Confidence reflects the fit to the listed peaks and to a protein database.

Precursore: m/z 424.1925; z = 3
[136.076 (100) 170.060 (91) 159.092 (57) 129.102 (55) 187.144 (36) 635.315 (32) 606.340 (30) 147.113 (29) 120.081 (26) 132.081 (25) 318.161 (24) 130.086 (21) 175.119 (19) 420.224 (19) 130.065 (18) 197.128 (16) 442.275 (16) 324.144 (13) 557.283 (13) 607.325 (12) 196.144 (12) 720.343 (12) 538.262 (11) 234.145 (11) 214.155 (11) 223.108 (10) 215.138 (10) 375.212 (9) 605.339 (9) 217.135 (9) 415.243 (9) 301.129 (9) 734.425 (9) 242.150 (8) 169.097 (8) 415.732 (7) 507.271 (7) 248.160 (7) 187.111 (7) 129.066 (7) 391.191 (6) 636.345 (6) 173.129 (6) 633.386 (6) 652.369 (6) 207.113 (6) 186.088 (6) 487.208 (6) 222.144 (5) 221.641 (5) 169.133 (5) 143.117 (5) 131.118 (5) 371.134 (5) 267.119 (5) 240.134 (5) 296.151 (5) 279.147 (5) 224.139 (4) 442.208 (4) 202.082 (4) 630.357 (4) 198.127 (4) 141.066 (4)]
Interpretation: WGGSYYHWSK, 99%
Molecular formula: C62H75N15O15
Precursor error: -0.8 ppm
Intensity explained: 36%
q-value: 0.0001
Observed mass: 1269.556 Da
Order not shown by the fragments: W1-G3
Explained peaks: 129.102 -> y1-18, 130.086 -> y1-17, 136.076 -> imm Y, 147.113 -> y1, 159.092 -> imm W, 202.082 -> internal GGS, 234.145 -> y2, 279.147 -> y4^2, 301.129 -> b3, 420.224 -> y3, 442.208 -> y6^2, 487.208 -> internal YHW, 557.283 -> y4, 720.343 -> y5

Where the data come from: Conditions of this sample: organism: Metallosphaera javensis; material: whole cells; treatment: none (host monoculture). Digestion enzyme: trypsin. Recorded with HCD fragmentation (instrument: Orbitrap Exploris 480).